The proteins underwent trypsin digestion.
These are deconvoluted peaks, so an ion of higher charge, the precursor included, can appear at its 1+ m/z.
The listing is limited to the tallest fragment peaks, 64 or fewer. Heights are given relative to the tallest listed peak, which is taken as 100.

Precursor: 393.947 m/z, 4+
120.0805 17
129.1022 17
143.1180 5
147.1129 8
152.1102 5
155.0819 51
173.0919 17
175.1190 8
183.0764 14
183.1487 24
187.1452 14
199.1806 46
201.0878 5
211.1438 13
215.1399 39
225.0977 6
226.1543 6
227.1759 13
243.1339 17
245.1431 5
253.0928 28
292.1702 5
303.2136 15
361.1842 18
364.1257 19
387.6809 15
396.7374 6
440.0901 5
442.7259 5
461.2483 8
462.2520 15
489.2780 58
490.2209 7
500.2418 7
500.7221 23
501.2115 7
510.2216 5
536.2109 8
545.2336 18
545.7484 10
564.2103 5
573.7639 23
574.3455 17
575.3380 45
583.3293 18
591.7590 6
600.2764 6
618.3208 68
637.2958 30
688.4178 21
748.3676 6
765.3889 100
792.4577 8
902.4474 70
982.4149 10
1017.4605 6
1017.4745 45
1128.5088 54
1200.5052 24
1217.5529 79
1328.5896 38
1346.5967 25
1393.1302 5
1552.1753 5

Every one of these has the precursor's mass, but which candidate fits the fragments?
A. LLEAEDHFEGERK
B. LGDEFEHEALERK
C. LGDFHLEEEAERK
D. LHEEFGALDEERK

Which one? A, LLEAEDHFEGERK. Matches among the b and y ions: 13 for A, 3 for B, 3 for C and 3 for D.

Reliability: 99%
Ions assigned: {"y1": 147.1129, "y2": 303.2136, "y2++": 152.1102, "y4": 489.2780, "y4++": 245.1431, "y5": 618.3208, "y6": 765.3889, "y7": 902.4474, "y8": 1017.4745, "y9++": 573.7639, "y10": 1217.5529, "y11": 1346.5967, "b2": 227.1759, "y1-H2O": 129.1022, "y6-NH3": 748.3676, "y7-H2O++": 442.7259, "y9-H2O": 1128.5088, "y10-H2O++": 600.2764, "y11-H2O": 1328.5896, "a2": 199.1806, "internal EA-CO": 173.0919, "internal EA-H2O": 183.0764, "internal EA": 201.0878, "internal LE-CO": 215.1399, "internal DH-CO": 225.0977, "internal LE": 243.1339, "internal DH": 253.0928, "F immonium": 120.0805}